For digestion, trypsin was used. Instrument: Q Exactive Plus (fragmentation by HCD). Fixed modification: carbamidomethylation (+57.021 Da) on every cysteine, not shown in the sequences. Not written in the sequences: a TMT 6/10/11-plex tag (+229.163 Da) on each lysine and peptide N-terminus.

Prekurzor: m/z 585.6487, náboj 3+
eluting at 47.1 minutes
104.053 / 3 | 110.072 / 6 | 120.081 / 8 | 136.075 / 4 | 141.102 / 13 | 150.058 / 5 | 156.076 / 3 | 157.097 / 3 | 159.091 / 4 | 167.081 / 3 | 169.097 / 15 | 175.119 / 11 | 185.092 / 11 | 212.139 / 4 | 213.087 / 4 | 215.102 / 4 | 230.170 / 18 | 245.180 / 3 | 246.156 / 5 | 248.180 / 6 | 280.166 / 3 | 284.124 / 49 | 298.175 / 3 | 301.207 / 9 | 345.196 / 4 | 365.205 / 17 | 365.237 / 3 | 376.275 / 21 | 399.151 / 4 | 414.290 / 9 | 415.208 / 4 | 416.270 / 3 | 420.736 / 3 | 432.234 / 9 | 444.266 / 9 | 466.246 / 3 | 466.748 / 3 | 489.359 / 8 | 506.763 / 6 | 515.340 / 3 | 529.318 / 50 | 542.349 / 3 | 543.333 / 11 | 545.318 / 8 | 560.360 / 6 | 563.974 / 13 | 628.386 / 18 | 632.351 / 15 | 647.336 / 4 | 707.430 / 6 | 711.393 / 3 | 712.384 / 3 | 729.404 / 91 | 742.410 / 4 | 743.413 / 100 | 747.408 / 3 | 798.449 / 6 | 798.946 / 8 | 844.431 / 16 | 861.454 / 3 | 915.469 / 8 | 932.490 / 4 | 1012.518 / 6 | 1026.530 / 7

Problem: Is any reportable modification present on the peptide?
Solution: Negative.

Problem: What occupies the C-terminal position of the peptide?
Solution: Arginine, written R.

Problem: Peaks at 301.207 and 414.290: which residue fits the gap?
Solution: With a residue mass of 113.084, leucine or isoleucine (L/I) matches the gap of 113.083.

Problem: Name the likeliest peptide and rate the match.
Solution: ALDVDPADPSLWAR - 99%

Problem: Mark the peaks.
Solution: 141.10 int PA-CO, 157.10 int PS-CO, 159.09 Imm-W, 167.08 int PS-H2O, 169.10 int PA, 175.12 y1, 185.09 int PS, 213.09 int DP, 215.10 int DV, 230.17 whole tag, 246.16 y2, 280.17 int PSL-H2O, 284.12 int DPA, 298.18 int PSL, 301.21 b1, 365.21 y6 2+, 399.15 int DPAD, 414.29 b2, 415.21 y3-NH3, 432.23 y3, 506.76 y9 2+, 529.32 b3, 545.32 y4, 628.39 b4, 632.35 y5, 711.39 y6-H2O, 712.38 y6-NH3, 729.40 y6, 743.41 b5, 844.43 y7, 915.47 y8, 1012.52 y9, 1026.53 b8

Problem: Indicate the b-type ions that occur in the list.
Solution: b1, b2, b3, b4, b5 and b8.

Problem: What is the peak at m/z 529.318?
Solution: m/z 529.318 = b3; the first 3 residues (ALD), charge 1+.